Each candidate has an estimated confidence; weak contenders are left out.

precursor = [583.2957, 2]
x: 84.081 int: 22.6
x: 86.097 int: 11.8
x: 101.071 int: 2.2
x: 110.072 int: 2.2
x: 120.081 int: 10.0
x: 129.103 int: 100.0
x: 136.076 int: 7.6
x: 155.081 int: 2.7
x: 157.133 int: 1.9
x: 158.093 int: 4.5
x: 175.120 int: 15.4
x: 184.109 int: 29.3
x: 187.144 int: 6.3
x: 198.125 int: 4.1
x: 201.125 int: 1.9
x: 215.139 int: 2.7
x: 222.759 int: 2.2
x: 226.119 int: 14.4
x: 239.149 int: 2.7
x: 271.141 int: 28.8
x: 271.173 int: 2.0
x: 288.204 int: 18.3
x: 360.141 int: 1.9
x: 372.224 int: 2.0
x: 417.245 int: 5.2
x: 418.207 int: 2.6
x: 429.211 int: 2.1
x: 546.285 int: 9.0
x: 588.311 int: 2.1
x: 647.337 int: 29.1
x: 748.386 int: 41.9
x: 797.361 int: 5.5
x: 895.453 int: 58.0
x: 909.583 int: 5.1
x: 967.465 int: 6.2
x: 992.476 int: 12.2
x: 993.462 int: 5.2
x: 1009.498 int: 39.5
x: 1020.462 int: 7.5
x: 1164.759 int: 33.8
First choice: [Carbamidomethyl]-VNFTTEEIR
How sure: 85%
Modified residues: carbamidomethylation on the N-terminus | Monoisotopic mass: 1164.5775 Da | Precursor mass error: -0.6 ppm | Cleavages seen: 8 of 8 | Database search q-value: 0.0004 | Source protein: Elongation factor 2 (BJF96_g2398, A0A2J8CTE7) | Species: Verticillium dahliae | Observed mass: 1164.577 Da
Annotation:
x: 84.081 int: 22.6 label: ?
x: 86.097 int: 11.8 label: L/I immonium
x: 101.071 int: 2.2 label: ?
x: 110.072 int: 2.2 label: ?
x: 120.081 int: 10.0 label: F immonium
x: 129.103 int: 100.0 label: a1
x: 136.076 int: 7.6 label: ?
x: 155.081 int: 2.7 label: ?
x: 157.133 int: 1.9 label: ?
x: 158.093 int: 4.5 label: y1-NH3
x: 175.120 int: 15.4 label: y1
x: 184.109 int: 29.3 label: ?
x: 187.144 int: 6.3 label: ?
x: 198.125 int: 4.1 label: ?
x: 201.125 int: 1.9 label: ?
x: 215.139 int: 2.7 label: ?
x: 222.759 int: 2.2 label: ?
x: 226.119 int: 14.4 label: ?
x: 239.149 int: 2.7 label: ?
x: 271.141 int: 28.8 label: b2
x: 271.173 int: 2.0 label: ?
x: 288.204 int: 18.3 label: y2
x: 360.141 int: 1.9 label: internal-TEE
x: 372.224 int: 2.0 label: ?
x: 417.245 int: 5.2 label: y3
x: 418.207 int: 2.6 label: b3
x: 429.211 int: 2.1 label: ?
x: 546.285 int: 9.0 label: y4
x: 588.311 int: 2.1 label: ?
x: 647.337 int: 29.1 label: y5
x: 748.386 int: 41.9 label: y6
x: 797.361 int: 5.5 label: ?
x: 895.453 int: 58.0 label: y7
x: 909.583 int: 5.1 label: ?
x: 967.465 int: 6.2 label: ?
x: 992.476 int: 12.2 label: y8-NH3
x: 993.462 int: 5.2 label: ?
x: 1009.498 int: 39.5 label: y8
x: 1020.462 int: 7.5 label: ?
x: 1164.759 int: 33.8 label: ?

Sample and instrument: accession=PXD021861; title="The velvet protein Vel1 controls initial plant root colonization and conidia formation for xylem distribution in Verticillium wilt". The biological source of the sample is Verticillium dahliae JR2. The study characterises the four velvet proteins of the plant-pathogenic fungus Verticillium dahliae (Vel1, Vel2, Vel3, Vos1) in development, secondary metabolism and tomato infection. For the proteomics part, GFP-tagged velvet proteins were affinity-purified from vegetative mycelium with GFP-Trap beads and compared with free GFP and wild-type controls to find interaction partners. The sample: strain: JR2; material: mycelium; medium: potato dextrose medium; time: 72 h growth; extract: GFP-Trap affinity pull-down. Proteins were cut into peptides with trypsin. Note that the instrument was Q Exactive HF. Multiply charged fragments may be listed at their singly charged m/z, since the data were charge-deconvoluted.